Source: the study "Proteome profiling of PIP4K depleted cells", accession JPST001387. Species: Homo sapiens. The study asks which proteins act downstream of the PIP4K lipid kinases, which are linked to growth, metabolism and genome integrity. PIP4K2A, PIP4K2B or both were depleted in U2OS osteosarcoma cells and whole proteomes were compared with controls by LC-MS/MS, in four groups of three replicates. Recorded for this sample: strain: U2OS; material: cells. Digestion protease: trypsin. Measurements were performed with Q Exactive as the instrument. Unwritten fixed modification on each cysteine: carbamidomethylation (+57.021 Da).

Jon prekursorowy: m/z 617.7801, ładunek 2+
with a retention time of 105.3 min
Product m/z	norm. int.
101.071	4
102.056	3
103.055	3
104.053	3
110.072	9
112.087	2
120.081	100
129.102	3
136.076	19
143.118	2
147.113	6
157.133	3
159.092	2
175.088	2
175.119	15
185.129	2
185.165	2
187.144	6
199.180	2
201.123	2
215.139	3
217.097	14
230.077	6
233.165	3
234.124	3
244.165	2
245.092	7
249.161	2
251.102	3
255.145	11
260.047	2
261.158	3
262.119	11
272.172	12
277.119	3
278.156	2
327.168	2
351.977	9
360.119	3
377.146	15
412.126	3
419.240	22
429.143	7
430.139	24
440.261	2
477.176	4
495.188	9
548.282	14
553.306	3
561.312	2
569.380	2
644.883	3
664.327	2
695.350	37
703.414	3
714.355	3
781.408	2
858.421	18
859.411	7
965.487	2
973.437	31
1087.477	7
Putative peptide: FNDYFEFPR (0.99)
Modified residues: none; Molecular formula: C60H75N13O16; Monoisotopic mass: 1233.5455 Da; Error: +0.1 ppm; Share of listed intensity explained: 66%; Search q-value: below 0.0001; Stretches of unproven order: none
Assignments:
102.056 immonium E
112.087 immonium R-NH3
120.081 immonium F
136.076 immonium Y
175.119 y1
230.077 internal ND
234.124 a2
245.092 b2-NH3
255.145 y2-NH3
262.119 b2
272.172 y2
277.119 internal FE
360.119 b3-NH3
377.146 b3
419.240 y3
548.282 y4
695.350 y5
858.421 y6
973.437 y7
1087.477 y8